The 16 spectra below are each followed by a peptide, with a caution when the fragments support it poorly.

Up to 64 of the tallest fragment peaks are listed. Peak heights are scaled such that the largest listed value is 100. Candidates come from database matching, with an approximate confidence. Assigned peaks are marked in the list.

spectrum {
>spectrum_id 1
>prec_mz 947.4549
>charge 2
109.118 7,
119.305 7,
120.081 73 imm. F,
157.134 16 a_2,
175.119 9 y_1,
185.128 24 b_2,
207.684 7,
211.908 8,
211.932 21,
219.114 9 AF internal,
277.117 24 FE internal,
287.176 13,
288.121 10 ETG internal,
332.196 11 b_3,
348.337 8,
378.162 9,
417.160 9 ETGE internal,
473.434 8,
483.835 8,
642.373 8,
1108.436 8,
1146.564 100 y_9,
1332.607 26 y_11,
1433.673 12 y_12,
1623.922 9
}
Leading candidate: IAFETGEPQSTYFTFR (prob. 90%)
Molecular formula: C88H124N20O27 | Calculated monoisotopic mass: 1892.8945 Da | Mass error: +0.4 ppm | From protein: L-cystine-binding protein TcyA (tcyA, P42199) | Precursor neutral mass: 1892.895 Da

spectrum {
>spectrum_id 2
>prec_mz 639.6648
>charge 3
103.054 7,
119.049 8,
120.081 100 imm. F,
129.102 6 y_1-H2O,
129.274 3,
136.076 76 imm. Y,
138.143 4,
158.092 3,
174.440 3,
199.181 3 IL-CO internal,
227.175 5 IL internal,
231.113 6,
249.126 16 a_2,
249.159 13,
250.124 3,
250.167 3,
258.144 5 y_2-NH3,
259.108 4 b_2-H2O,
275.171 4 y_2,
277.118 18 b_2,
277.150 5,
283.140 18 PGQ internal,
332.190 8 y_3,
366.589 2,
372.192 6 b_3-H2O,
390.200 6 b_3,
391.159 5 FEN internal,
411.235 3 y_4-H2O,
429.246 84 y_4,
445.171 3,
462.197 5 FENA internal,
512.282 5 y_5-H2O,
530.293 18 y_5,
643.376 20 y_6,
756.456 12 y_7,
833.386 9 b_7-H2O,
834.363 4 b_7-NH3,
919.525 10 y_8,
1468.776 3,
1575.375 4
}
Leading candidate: EFLFENAFYILTPGQK (prob. 99%)
Molecular formula: C93H133N19O25 | Calculated monoisotopic mass: 1915.9720 Da | Mass error: +0.3 ppm | From protein: Prephenate dehydrogenase (tyrA, P20692) | Precursor neutral mass: 1915.973 Da

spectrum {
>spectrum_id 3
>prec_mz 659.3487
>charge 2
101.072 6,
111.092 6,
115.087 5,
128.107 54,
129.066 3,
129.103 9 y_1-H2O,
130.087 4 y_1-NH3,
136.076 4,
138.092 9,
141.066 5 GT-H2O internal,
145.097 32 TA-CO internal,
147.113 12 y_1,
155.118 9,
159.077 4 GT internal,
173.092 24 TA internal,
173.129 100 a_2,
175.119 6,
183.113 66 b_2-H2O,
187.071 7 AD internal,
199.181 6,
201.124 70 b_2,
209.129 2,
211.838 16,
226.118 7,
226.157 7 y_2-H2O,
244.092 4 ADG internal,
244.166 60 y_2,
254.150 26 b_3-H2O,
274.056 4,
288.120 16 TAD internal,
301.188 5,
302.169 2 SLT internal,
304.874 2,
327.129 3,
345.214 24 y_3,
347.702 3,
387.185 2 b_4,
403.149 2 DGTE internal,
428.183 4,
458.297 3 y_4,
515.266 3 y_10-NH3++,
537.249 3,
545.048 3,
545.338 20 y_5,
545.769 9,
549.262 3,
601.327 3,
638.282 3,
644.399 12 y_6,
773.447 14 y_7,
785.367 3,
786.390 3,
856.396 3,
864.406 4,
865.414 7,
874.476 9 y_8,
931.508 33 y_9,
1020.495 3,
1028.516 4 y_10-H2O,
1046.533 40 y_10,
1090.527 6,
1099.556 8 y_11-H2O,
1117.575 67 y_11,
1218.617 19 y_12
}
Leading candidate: VTADGTEVSLTPK (prob. 99%)
Molecular formula: C56H96N14O22 | Calculated monoisotopic mass: 1316.6824 Da | Mass error: +0.4 ppm | From protein: Transcriptional regulatory protein ResD (resD, P35163) | Precursor neutral mass: 1316.683 Da

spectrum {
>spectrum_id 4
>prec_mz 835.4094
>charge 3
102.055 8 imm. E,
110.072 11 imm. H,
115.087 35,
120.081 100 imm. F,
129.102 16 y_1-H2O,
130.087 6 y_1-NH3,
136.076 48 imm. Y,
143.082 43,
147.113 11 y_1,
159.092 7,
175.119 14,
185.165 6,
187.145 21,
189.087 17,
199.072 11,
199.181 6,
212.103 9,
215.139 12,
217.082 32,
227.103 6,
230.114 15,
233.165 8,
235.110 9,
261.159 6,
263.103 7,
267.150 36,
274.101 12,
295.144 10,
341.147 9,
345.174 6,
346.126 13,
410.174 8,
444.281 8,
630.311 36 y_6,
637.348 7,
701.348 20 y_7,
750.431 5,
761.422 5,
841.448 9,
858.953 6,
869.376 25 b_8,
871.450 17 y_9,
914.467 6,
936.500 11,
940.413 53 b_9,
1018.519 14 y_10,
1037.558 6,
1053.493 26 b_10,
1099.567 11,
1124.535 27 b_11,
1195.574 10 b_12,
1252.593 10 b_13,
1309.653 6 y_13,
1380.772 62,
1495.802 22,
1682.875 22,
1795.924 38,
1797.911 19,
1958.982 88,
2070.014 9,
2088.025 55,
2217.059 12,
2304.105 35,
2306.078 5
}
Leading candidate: HNVMNAMAAIAAGAYFGIAPEDAAK (prob. 90%)
Molecular formula: C110H170N30O33S2 | Calculated monoisotopic mass: 2503.1988 Da | Mass error: +3.0 ppm | From protein: UDP-N-acetylmuramoyl-tripeptide--D-alanyl-D-alanine ligase (murF, P96613) | Precursor neutral mass: 2503.206 Da

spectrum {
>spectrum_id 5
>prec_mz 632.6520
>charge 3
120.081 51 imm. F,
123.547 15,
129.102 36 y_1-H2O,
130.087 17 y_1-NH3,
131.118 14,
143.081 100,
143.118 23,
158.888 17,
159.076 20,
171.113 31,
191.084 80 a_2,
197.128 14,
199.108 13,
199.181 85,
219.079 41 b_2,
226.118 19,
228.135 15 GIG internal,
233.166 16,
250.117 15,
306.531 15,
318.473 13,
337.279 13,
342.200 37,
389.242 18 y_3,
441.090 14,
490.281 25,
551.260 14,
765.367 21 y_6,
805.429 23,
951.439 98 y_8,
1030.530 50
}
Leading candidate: SMITALGTGIGEDFNLEK (prob. 60%); alternatively something else (prob. 40%)
Precursor neutral mass: 1894.934 Da

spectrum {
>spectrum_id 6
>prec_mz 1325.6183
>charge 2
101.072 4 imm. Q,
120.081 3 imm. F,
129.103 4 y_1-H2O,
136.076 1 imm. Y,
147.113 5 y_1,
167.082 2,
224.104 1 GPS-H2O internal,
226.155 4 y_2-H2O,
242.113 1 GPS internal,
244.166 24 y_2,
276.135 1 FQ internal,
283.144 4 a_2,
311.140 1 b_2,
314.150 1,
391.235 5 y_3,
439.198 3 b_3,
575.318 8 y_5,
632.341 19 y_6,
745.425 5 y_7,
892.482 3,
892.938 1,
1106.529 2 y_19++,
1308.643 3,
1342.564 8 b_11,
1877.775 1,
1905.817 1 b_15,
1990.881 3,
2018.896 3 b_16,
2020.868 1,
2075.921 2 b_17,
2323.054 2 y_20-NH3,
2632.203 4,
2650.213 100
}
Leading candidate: YFQPESDRFGDEC[+71.0371]LFIGPSFPK (prob. 90%)
From protein: Uncharacterized UDP-glucosyltransferase YdhE (ydhE, O05496) | Precursor neutral mass: 2649.222 Da

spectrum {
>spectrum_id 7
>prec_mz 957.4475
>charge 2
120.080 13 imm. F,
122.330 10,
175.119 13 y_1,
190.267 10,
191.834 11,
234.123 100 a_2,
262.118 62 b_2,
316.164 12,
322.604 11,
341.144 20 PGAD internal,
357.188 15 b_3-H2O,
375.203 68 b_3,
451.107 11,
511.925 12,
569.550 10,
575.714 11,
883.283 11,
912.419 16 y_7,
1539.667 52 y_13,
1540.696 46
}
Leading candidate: NFLPGADC[+71.0371]LSTIDC[+71.0371]FR (prob. 90%)
From protein: 3-phosphoshikimate 1-carboxyvinyltransferase (aroA, P20691) | Precursor neutral mass: 1912.880 Da

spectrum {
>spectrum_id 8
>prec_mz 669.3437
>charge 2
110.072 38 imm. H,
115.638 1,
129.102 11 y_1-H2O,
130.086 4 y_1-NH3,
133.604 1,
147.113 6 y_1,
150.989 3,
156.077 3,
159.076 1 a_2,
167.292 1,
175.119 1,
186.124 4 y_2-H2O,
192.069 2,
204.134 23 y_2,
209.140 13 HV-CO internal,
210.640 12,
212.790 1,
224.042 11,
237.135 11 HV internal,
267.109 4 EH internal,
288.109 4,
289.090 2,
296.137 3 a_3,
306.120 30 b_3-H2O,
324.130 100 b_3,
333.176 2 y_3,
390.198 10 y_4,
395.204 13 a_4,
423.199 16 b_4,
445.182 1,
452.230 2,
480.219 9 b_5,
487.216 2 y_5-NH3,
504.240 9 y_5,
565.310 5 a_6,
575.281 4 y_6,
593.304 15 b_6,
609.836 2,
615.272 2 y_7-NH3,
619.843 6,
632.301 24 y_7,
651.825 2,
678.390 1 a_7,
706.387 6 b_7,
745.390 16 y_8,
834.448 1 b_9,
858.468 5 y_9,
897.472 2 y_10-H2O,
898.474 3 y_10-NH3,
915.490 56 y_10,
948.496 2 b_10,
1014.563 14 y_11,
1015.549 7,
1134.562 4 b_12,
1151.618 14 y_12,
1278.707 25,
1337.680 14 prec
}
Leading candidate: GEHVGLIGANGEGK (prob. 99%)
Molecular formula: C56H92N18O20 | Calculated monoisotopic mass: 1336.6735 Da | Mass error: -0.5 ppm | From protein: Uncharacterized ABC transporter ATP-binding protein YfmM (yfmM, O34512) | Precursor neutral mass: 1336.673 Da

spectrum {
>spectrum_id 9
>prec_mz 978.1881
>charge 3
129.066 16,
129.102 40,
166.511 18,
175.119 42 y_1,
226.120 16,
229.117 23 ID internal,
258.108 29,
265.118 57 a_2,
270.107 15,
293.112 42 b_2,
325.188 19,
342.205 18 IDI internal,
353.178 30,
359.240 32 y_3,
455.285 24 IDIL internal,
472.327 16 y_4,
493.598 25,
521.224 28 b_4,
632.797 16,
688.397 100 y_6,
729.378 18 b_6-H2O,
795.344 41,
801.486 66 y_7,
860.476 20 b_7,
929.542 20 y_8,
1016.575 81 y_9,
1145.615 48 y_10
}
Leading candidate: EYIDILLLSVKDENAAESQISELALR (prob. 90%)
Molecular formula: C129H214N32O45 | Calculated monoisotopic mass: 2931.5441 Da | Mass error: -0.5 ppm | From protein: RsbT co-antagonist protein RsbRA (rsbRA, P42409) | Precursor neutral mass: 2931.542 Da

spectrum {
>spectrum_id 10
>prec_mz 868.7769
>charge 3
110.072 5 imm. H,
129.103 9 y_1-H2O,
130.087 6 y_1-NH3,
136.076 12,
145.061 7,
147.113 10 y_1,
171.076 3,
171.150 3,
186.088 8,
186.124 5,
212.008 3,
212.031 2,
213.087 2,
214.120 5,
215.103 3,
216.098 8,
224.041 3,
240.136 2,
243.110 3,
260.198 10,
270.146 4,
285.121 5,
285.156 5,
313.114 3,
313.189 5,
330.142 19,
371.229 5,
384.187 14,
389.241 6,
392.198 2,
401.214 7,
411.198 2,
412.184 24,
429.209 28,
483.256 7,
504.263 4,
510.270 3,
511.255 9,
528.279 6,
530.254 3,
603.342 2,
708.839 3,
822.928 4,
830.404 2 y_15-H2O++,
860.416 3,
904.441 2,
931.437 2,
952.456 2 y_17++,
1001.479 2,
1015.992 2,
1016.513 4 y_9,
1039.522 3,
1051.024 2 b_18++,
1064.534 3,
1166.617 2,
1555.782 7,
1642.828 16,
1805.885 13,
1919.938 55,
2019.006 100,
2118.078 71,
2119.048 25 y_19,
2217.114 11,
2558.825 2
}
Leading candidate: KLLMSQPEVSQSM(+15.99)IDHIFGNSVK (prob. 55%); alternatively KLLM(+15.99)SQPEVSQSMIDHIFGNSVK (prob. 5%); alternatively something else (prob. 40%)
The doubt is over which residue is modified.
Precursor neutral mass: 2603.309 Da

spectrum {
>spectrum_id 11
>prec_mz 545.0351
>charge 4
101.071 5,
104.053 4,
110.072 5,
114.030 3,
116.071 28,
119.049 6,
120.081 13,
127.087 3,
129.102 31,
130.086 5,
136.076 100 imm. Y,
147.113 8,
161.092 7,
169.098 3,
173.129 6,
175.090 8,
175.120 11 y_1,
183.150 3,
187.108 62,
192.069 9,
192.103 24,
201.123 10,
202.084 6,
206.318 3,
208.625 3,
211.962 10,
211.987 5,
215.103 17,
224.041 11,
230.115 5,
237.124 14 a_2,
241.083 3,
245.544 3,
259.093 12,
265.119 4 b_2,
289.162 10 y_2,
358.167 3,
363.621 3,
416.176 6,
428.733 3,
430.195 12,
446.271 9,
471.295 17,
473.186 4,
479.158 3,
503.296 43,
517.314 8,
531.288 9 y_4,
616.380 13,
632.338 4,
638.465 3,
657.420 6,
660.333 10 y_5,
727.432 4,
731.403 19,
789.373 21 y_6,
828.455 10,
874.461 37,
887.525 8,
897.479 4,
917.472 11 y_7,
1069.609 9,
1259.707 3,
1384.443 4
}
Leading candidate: YTVDRLGLENVKEELENR (prob. 90%)
Molecular formula: C93H153N27O33 | Calculated monoisotopic mass: 2176.1124 Da | Mass error: -0.5 ppm | From protein: Sulfite reductase [NADPH] hemoprotein beta-component (cysI, O32213) | Precursor neutral mass: 2176.111 Da

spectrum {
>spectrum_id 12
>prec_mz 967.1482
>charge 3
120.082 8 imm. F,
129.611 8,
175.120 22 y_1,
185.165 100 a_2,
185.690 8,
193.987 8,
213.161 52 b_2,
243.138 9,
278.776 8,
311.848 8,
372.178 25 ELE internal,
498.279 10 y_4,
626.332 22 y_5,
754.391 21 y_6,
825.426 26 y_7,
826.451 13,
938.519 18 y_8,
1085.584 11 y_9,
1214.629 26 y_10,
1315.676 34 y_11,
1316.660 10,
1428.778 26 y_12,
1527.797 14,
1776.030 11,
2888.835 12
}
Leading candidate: VLSDNEDVELEEVITEFIAQQSVHR (prob. 90%)
Molecular formula: C125H199N33O46 | Calculated monoisotopic mass: 2898.4247 Da | Mass error: -0.7 ppm | From protein: Flagellar hook-associated protein 3 (flgL, P96501) | Precursor neutral mass: 2898.423 Da

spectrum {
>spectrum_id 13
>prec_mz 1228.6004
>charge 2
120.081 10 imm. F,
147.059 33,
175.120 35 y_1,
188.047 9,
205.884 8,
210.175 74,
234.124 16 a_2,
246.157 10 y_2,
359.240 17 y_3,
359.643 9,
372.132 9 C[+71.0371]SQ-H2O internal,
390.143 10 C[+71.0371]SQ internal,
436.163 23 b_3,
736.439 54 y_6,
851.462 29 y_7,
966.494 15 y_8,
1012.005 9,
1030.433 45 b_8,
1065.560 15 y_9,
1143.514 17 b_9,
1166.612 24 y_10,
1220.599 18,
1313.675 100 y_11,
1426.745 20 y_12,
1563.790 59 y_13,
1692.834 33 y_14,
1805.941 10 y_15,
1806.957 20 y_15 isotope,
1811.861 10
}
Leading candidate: NFC[+71.0371]SQLEHIFTVDDLTYLAR (prob. 90%)
From protein: DegV domain-containing protein YitS (yitS, P70945) | Precursor neutral mass: 2455.186 Da

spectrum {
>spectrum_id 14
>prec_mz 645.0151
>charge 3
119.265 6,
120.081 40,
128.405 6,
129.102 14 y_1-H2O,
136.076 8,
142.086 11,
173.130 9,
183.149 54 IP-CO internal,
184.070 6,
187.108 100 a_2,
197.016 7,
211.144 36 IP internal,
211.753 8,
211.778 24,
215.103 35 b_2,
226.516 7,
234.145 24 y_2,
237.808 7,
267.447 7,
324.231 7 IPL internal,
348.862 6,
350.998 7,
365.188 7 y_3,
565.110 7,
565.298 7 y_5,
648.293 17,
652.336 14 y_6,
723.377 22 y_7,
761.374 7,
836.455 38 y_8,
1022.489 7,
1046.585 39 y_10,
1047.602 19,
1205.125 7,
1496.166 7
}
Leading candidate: DVTGTVNSIPLIASSIMSK (prob. 90%)
Molecular formula: C83H145N21O29S | Calculated monoisotopic mass: 1932.0238 Da | Mass error: -0.2 ppm | From protein: Pyrimidine-nucleoside phosphorylase (pdp, P39142) | Precursor neutral mass: 1932.023 Da

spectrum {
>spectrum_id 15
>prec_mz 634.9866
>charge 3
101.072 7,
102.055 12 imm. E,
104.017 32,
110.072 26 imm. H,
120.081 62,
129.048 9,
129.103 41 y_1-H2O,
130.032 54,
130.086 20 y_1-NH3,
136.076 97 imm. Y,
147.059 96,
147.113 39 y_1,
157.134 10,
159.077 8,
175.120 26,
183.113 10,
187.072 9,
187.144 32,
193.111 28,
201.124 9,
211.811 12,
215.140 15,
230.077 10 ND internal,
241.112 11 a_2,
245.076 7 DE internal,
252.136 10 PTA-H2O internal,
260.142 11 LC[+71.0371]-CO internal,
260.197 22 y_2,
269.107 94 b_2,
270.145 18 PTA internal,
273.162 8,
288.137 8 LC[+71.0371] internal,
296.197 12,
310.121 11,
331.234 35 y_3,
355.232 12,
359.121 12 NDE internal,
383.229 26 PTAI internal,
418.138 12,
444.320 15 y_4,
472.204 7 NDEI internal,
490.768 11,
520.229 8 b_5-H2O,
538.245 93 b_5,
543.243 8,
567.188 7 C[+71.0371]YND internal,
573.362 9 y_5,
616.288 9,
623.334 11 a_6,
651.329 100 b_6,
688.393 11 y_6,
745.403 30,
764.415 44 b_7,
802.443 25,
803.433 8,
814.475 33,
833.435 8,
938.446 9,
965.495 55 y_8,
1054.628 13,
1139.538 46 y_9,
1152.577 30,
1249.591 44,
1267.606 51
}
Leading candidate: HMPTAILC[+71.0371]YNDEIALK (prob. 90%)
From protein: Arabinose metabolism transcriptional repressor (araR, P96711) | Precursor neutral mass: 1901.938 Da

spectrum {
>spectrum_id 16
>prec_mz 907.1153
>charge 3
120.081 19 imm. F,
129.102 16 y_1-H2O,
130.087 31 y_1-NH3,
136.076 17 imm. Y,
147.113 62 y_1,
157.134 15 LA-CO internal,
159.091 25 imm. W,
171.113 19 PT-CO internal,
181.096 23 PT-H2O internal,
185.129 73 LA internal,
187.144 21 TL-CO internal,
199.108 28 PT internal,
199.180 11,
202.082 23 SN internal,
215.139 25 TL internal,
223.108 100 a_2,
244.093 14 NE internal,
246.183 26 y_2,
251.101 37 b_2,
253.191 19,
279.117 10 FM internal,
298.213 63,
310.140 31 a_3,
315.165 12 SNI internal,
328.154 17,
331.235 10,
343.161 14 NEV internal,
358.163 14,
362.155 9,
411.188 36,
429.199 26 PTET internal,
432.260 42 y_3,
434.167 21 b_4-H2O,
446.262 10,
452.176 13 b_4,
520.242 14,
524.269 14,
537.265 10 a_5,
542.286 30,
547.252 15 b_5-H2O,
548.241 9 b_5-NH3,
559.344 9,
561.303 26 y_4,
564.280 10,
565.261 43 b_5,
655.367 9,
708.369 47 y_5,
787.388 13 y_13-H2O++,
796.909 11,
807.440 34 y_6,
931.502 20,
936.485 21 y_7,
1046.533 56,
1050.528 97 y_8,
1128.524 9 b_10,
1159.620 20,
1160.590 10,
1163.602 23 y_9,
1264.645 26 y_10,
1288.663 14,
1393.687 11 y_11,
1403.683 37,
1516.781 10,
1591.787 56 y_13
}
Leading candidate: SYSNIFMTLAPTETINEVFEWVK (prob. 99%)
Molecular formula: C126H187N27O38S | Calculated monoisotopic mass: 2718.3251 Da | Mass error: -0.4 ppm | From protein: Ribonucleoside-diphosphate reductase subunit beta (nrdF, P50621) | Precursor neutral mass: 2718.324 Da

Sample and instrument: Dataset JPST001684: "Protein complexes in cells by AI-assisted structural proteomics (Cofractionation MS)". Sampled organism(s): Bacillus subtilis subsp. subtilis str. 168. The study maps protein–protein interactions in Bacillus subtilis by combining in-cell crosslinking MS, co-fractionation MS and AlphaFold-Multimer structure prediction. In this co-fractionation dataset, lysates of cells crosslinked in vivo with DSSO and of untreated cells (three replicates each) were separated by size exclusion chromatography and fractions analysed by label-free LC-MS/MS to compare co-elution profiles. Digested with trypsin. For these measurements the instrument was Q Exactive.